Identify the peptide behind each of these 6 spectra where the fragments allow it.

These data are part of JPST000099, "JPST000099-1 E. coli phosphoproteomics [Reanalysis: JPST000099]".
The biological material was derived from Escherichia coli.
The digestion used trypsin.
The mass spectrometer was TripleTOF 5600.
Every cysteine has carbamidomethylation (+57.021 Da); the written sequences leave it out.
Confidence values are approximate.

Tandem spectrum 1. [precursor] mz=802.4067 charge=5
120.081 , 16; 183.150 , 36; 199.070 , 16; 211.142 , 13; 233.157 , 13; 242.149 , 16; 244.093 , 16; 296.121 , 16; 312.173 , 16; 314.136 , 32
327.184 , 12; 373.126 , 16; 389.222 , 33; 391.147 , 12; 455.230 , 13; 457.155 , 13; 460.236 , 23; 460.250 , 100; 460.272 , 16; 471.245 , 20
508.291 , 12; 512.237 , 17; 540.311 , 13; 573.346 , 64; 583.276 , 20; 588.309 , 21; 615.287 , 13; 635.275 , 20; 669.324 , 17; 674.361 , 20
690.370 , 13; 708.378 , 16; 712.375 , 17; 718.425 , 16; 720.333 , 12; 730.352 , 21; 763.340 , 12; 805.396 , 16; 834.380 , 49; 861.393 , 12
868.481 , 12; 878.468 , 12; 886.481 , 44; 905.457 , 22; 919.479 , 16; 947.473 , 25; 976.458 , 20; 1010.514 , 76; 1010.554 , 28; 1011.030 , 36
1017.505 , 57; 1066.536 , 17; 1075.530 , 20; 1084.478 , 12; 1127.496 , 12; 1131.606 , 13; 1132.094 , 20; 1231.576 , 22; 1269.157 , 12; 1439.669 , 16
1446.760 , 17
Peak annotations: 635.28 is y5, 763.34 is y6, 834.38 is y7, 947.47 is y8, 1231.58 is y10, 1439.67 is y12, 720.33 is y12²⁺, 805.40 is y14²⁺, 905.46 is y16²⁺, 1010.51 is y18²⁺, 1131.61 is y20²⁺, 1269.16 is y23²⁺, 242.15 is b2, 389.22 is b3, 460.25 is b4, 573.35 is b5, 886.48 is b8, 1017.51 is b9, 1066.54 is y19-NH3²⁺, 183.15 is int(LP-CO), 211.14 is int(LP), 244.09 is int(EN), 314.14 is int(PTD), 512.24 is int(PIEDG), 120.08 is immonium F
Suggested sequence: (+28.03)-NVFALPTDMPIEDGAFIEPITVGLHAFHLAQGCENK(+28.03) [tentative, 40%]; alternatively something unlisted [tentative, 60%]

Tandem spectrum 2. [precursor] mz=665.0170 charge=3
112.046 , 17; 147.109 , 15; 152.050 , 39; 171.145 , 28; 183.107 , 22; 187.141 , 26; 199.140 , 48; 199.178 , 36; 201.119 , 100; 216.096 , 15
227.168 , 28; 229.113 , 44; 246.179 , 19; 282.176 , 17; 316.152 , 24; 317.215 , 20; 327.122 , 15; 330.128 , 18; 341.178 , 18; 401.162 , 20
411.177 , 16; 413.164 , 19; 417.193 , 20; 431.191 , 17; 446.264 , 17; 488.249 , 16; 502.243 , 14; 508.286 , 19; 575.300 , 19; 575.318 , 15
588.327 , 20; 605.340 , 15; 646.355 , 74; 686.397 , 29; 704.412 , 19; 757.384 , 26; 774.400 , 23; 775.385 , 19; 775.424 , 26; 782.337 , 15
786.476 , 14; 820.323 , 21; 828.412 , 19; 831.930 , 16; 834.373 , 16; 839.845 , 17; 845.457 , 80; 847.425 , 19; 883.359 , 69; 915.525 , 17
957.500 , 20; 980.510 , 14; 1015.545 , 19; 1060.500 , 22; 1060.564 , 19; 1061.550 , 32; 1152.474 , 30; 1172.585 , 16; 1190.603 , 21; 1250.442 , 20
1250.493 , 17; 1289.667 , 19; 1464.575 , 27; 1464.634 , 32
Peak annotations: 147.11 is y1, 246.18 is y2, 317.22 is y3, 446.26 is y4, 575.30 is y5, 774.40 is y7, 1060.50 is y10, 199.14 is b2, 757.38 is y7-NH3, 828.41 is y8-NH3, 282.18 is b3-H2O, 686.40 is b7-H2O, 171.15 is a2
Suggested sequence: VVTLSGFVESQAQAEEAVK isolated at M+1 [tentative, 45%]; alternatively VVTLSGFVESQ(+0.98)AQAEEAVK [speculative, 20%]; alternatively VVTLSGFVESQAQ(+0.98)AEEAVK [speculative, 15%]; alternatively something unlisted [speculative, 20%]

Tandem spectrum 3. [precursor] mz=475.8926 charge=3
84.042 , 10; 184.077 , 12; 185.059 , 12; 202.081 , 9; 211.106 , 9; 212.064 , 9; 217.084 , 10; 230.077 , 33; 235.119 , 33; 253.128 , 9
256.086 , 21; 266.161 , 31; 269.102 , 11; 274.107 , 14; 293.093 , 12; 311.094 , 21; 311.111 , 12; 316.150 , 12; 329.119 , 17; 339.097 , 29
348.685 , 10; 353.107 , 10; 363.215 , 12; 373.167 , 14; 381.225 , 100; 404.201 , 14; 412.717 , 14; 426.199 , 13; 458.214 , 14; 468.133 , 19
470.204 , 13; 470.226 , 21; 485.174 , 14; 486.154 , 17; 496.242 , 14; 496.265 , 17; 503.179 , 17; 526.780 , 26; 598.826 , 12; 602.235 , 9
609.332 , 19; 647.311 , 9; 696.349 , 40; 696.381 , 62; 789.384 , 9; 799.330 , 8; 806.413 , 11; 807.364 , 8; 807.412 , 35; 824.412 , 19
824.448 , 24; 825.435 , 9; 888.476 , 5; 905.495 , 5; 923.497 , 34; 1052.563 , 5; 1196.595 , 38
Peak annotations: 381.23 is y3, 496.24 is y4, 609.33 is y5, 348.69 is y6²⁺, 824.41 is y7, 412.72 is y7²⁺, 923.50 is y8, 526.78 is y9²⁺, 1196.60 is y11, 230.08 is b2, 503.18 is b5, 602.24 is b6, 266.16 is y2-H2O, 363.22 is y3-H2O, 806.41 is y7-H2O, 807.41 is y7-NH3, 404.20 is y7-NH3²⁺, 905.50 is y8-H2O, 647.31 is y12-H2O²⁺, 212.06 is b2-H2O, 486.15 is b5-NH3, 799.33 is b8-H2O, 202.08 is a2, 217.08 is int(SE), 235.12 is int(PH), 316.15 is int(SEV)
Suggested sequence: NN(+0.98)GSEVQSLDPHK [good, 85%]; alternatively N(+0.98)NGSEVQSLDPHK [speculative, 15%]
The peaks do not settle the modification site.
Error: +2.0 ppm
Cleavages seen: 8 of 12

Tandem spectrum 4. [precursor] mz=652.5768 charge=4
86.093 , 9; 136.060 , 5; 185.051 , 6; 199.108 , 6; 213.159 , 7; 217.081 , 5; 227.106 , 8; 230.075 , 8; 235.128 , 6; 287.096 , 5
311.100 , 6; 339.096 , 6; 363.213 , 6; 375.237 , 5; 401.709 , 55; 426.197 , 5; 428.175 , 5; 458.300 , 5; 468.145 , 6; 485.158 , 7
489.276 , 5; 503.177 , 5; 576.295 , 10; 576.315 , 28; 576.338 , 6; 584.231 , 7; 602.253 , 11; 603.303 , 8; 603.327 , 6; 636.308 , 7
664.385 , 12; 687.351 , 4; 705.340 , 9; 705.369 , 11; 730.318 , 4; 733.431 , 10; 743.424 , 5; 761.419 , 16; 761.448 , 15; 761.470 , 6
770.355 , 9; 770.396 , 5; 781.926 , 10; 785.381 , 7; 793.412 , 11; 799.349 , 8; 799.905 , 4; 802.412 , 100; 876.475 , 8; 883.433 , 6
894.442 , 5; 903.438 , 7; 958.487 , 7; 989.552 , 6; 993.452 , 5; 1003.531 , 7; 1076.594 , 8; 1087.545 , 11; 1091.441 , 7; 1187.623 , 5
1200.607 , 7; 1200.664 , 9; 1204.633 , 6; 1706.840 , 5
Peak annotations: 375.24 is y3, 489.28 is y4, 576.32 is y5, 705.34 is y6, 802.41 is y7, 401.71 is y7²⁺, 958.49 is y9, 1087.55 is y10, 1200.61 is y11, 781.93 is y14²⁺, 1003.53 is y18²⁺, 793.41 is y22³⁺, 230.08 is b2, 287.10 is b3, 503.18 is b5, 602.25 is b6, 730.32 is b7, 1706.84 is b16, 903.44 is b17²⁺, 687.35 is y6-H2O, 785.38 is y7-NH3, 485.16 is b5-H2O, 584.23 is b6-H2O, 894.44 is b17-H2O²⁺, 199.11 is int(PE-CO), 227.11 is int(PE)
Suggested sequence: NN(+0.98)GSEVQSLDPHKIEGVPESNISR [tentative, 60%]; alternatively N(+0.98)NGSEVQSLDPHKIEGVPESNISR [tentative, 40%]
The peaks do not settle the modification site.

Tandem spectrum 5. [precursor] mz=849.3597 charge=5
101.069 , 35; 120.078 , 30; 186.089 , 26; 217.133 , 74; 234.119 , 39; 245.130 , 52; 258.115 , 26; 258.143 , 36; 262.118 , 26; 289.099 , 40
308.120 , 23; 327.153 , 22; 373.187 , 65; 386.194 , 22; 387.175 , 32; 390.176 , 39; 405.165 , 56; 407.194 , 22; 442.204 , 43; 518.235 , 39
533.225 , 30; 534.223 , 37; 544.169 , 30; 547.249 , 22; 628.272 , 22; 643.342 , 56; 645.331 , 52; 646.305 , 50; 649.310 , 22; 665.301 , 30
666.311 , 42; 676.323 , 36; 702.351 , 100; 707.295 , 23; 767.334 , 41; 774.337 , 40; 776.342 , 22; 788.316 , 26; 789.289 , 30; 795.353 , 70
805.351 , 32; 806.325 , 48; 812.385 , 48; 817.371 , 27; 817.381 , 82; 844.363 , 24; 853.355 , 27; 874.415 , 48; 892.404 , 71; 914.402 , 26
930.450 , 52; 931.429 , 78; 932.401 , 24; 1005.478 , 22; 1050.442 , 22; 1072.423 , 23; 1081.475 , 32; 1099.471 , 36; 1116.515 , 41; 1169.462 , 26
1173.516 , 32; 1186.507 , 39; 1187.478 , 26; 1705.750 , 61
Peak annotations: 645.33 is y6, 702.35 is y7, 817.38 is y8, 874.42 is y9, 931.43 is y10, 1116.52 is y12, 1173.52 is y13, 1705.75 is y17, 853.36 is y17²⁺, 262.12 is b2, 390.18 is b3, 518.24 is b4, 665.30 is b5, 812.39 is b6, 258.14 is y2-NH3, 914.40 is y10-NH3, 1099.47 is y12-NH3, 795.35 is b6-NH3, 1169.46 is b10-NH3, 373.19 is int(PFQ), 442.20 is int(GQQQ), 547.25 is int(PFQSS), 120.08 is immonium F
Suggested sequence: NFQQFFGDDSPFCQEGSPFQSSPFCQGGQGGN(+0.98)GGGQQQK [good, 90%]
Error: +2.8 ppm
Cleavages seen: 13 of 38
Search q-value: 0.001

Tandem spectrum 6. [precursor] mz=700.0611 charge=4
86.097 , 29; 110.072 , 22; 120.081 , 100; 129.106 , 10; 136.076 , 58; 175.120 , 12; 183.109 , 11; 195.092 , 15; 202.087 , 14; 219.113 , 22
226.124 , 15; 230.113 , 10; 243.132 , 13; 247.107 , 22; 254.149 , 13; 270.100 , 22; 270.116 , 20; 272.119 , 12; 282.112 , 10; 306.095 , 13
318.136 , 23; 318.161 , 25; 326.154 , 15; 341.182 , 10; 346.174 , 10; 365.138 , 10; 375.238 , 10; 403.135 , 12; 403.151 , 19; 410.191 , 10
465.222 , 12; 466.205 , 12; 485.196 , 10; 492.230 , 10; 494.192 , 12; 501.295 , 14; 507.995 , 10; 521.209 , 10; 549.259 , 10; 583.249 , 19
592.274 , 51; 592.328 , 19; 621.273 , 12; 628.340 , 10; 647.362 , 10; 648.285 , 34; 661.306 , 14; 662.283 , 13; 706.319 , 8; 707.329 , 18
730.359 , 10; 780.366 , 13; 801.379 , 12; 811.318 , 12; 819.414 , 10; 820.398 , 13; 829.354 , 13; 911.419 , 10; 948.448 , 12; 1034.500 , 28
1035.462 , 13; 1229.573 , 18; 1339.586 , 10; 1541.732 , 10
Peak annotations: 175.12 is y1, 375.24 is y3, 820.40 is y7, 948.45 is y8, 1229.57 is y11, 780.37 is y14²⁺, 911.42 is y16²⁺, 247.11 is b2, 465.22 is b4, 829.35 is b7, 1339.59 is b11, 1541.73 is y14-H2O, 254.15 is b3-CH4SO, 648.29 is b6-H2O, 219.11 is a2, 86.10 is immonium L/I, 110.07 is immonium H, 120.08 is immonium F, 136.08 is immonium Y
Suggested sequence: M(+15.99)VAFSNYFFDTTQGHSQIN(+0.98)GCTVR [fair, 80%]; alternatively M(+15.99)VAFSNYFFDTTQGHSQ(+0.98)INGCTVR [speculative, 5%]; alternatively something unlisted [speculative, 15%]
The peaks do not settle the modification site.